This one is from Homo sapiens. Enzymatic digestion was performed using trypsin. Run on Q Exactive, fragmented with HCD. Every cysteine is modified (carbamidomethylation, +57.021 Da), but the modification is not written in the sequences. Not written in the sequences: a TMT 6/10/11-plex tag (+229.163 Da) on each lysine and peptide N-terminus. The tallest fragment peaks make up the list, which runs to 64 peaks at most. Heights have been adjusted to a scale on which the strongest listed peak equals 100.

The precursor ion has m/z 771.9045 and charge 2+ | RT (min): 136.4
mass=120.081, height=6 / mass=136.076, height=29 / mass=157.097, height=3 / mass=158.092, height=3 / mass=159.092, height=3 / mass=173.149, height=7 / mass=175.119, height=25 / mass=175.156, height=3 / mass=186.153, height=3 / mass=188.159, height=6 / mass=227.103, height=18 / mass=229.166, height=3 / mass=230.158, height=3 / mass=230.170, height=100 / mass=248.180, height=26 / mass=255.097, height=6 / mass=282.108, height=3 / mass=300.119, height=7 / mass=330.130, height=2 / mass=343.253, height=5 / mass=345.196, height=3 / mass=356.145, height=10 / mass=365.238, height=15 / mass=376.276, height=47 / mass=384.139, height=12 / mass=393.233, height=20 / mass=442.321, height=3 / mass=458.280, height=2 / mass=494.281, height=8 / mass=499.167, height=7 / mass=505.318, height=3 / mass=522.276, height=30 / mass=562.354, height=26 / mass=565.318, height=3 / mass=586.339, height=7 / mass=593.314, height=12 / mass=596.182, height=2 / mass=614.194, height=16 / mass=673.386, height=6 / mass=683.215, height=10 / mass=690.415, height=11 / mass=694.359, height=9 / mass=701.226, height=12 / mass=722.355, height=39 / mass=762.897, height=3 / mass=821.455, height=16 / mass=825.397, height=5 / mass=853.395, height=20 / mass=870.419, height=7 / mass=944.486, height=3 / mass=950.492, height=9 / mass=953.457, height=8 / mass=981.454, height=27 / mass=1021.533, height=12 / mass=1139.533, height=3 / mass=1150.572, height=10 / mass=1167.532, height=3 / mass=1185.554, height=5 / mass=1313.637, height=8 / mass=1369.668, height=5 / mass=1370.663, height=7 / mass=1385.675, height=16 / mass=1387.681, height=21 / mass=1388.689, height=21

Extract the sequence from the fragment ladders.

The precursor appears at m/z 771.9045 with charge 2+; its neutral mass is 1541.794 Da.

The y ladder begins at 19.018 (water plus a proton) and is read from the C-terminus:
y1 376.276: +357.258 = K(+229.16)
y2 562.354: +186.078 = W
y3 690.415: +128.061 = Q
y4 821.455: +131.040 = M
y5 950.492: +129.037 = E
y6 1021.533: +71.041 = A
y7 1150.572: +129.039 = E
From the end of the y ladder to the whole peptide (MH+): 392.23 = Y with the terminal +229.16

With a proton (1.007) as the starting point, the b ladder from the N-terminus reads:
b1 393.233: +392.226 = Y with the terminal +229.16
b2 522.276: +129.043 = E
b3 593.314: +71.038 = A
b4 722.355: +129.041 = E
b5 853.395: +131.040 = M
b6 981.454: +128.059 = Q
b7 1167.532: +186.078 = W
Interval from the last b ion to the full peptide (MH+ less H2O): 357.26 = K(+229.16)

We match the spectrum to YEAEMQWK, calculated mass 1541.795 Da.

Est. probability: 99%
Peak annotations: Imm-Y = 136.076; Imm-W = 159.092; whole tag = 230.170; EAE internal = 330.130; a1 = 365.238; y1 = 376.276; b1 = 393.233; a2 = 494.281; b2 = 522.276; y2 = 562.354; a3 = 565.318; b3 = 593.314; y3-NH3 = 673.386; y3 = 690.415; a4 = 694.359; b4 = 722.355; parent-H2O++ = 762.897; y4 = 821.455; a5 = 825.397; b5 = 853.395; y5 = 950.492; a6 = 953.457; b6 = 981.454; y6 = 1021.533; a7 = 1139.533; y7 = 1150.572; b7 = 1167.532